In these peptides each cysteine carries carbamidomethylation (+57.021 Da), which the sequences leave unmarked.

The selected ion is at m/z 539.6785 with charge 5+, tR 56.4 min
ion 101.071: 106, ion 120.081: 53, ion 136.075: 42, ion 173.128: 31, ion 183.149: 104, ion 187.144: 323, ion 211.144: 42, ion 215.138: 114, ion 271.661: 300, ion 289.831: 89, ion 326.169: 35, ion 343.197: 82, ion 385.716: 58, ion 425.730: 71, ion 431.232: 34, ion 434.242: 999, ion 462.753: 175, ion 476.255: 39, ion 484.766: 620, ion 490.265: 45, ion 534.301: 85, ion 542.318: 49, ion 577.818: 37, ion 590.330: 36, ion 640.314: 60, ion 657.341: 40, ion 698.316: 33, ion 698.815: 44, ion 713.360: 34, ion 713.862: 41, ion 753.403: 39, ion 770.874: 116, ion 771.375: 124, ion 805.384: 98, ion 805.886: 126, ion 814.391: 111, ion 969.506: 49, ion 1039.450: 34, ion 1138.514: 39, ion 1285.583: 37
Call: TLQFVKDHPLMDDSVTPIDNRPR, probability 99%
Mods: none
Molecular formula: C117H188N34O37S
Theoretical neutral mass: 2693.3595 Da
Share of listed intensity explained: 90%
Bonds covered: 13 of 22
Source protein: Semaphorin-4D (SEMA4D, Q92854)
Species: Homo sapiens
Precursor neutral mass: 2693.356 Da
Fragment ions: 542.318 [y4]; 271.661 [y4^2+]; 657.341 [y5]; 385.716 [y6^2+]; 434.242 [y7^2+]; 289.831 [y7^3+]; 484.766 [y8^2+]; 534.301 [y9^2+]; 577.818 [y10^2+]; 215.138 [b2]; 343.197 [b3]; 490.265 [b4]; 969.506 [b8]; 590.330 [b10^2+]; 713.360 [b12^2+]; 770.874 [b13^2+]; 814.391 [b14^2+]; 640.314 [y5-17]; 753.403 [y6-17]; 425.730 [y7-17^2+]; 326.169 [b3-17]; 476.255 [b8-18^2+]; 805.384 [b14-18^2+]; 187.144 [a2]; 183.149 [int(PL-28)]; 211.144 [int(PL)]; 101.071 [immonium Q]; 120.081 [immonium F]; 713.862 [b12^2+ isotope]; 771.375 [b13^2+ isotope]; 805.886 [b14-18^2+ isotope]

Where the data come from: Species of origin: Homo sapiens. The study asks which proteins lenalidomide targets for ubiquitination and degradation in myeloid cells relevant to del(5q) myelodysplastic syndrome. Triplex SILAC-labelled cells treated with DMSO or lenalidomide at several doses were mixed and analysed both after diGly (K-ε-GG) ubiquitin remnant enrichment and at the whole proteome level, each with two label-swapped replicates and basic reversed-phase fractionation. Triplex SILAC-labelled cells treated with DMSO or lenalidomide; lysates digested, either anti-K-ε-GG (diGly) peptide enrichment or whole proteome; basic reversed-phase fractionation; LC-MS/MS on Q Exactive. Sample details: extract: whole proteome; method: triplex SILAC (light/medium/heavy), basic reversed-phase fractionation, Q Exactive; silac mix: light lenalidomide 1 uM, medium lenalidomide 10 uM, heavy DMSO; fraction: 10. Cleavage enzyme: trypsin. Precursors were fragmented using HCD.